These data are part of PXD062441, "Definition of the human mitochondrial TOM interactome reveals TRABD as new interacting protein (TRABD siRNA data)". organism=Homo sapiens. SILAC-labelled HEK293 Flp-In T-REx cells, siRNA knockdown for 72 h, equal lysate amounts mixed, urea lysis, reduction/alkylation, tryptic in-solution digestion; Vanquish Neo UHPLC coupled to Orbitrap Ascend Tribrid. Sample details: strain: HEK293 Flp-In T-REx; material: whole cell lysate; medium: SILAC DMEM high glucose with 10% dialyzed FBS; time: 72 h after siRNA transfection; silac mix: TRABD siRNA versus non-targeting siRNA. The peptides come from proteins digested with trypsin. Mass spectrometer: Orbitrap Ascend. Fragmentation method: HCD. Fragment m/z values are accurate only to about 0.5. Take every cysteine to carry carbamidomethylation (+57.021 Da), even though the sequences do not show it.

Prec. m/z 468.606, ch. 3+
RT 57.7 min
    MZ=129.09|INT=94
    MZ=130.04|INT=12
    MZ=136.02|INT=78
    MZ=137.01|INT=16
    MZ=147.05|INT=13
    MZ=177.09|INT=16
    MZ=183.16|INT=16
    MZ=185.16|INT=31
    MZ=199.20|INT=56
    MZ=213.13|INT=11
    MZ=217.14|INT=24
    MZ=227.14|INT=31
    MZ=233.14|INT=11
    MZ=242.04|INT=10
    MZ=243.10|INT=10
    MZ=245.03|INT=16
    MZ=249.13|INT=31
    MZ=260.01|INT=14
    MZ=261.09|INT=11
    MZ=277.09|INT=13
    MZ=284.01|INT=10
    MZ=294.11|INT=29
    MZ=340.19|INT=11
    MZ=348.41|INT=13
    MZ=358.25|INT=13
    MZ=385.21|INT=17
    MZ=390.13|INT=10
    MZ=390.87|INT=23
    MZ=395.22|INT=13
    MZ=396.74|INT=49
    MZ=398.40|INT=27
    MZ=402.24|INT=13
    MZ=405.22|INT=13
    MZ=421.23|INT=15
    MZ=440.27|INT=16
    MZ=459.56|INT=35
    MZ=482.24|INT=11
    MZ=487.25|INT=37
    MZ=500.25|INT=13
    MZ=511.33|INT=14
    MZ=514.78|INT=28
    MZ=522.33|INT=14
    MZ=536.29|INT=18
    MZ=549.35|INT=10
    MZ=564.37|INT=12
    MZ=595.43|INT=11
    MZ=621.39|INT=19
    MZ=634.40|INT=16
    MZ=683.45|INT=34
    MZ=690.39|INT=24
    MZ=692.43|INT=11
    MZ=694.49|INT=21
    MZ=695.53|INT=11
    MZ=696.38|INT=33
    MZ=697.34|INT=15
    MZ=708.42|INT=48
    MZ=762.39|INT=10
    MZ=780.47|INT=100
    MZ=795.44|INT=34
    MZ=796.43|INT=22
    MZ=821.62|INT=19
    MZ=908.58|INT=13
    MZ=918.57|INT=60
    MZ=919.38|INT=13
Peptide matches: {"LLMQPLSSIHVR[+10.0083]": 0.99}
Modified residues: a heavy SILAC label on R12
Elemental formula: C56[13C]6H108N14[15N]4O16S
Intensity explained: 26%
Protein match: Telomere-associated protein RIF1 (RIF1, Q5UIP0)
Residues: 319-330
Observed mass: 1402.796 Da
Residues the ladder does not order: S8-I9, H10-V11
Peak identities: {"185.16": "y1", "421.23": "y3", "621.39": "y5", "708.42": "y6", "821.62": "y7", "918.57": "y8", "459.56": "y8++", "227.14": "b2", "358.25": "b3", "696.38": "b6", "199.20": "a2", "697.34": "b6 iso1", "919.38": "y8 iso1"}